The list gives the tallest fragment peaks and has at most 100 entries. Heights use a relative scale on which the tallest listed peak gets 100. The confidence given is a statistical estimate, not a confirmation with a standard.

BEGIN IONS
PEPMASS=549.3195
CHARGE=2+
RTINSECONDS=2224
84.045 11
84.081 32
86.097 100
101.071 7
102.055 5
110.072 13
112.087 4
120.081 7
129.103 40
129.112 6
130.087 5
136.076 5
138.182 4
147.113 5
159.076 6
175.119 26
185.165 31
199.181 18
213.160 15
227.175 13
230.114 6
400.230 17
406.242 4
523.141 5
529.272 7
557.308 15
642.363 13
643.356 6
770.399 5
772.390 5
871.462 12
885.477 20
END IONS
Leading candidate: LLTQIEPGAR
Chance of being right: 99%
Modified residues: none
Monoisotopic mass: 1096.6241 Da
Precursor error: +0.4 ppm
Share of listed intensity explained: 52%
Cleavages seen: 5 of 9
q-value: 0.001
Ions assigned:
m/z 175.119: y_1+
m/z 400.230: y_4+
m/z 529.272: y_5+
m/z 642.363: y_6+
m/z 871.462: y_8+
m/z 227.175: b_2+
m/z 199.181: a_2+
m/z 230.114: int TQ
m/z 84.045: imm E-H2O
m/z 86.097: imm L/I
m/z 101.071: imm Q
m/z 102.055: imm E
m/z 112.087: imm R-NH3
m/z 129.112: imm R

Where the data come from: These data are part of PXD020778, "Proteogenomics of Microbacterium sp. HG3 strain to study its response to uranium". Origin (species): Microbacterium sp. The enzyme used for digestion was trypsin. The spectra were recorded on Q Exactive HF.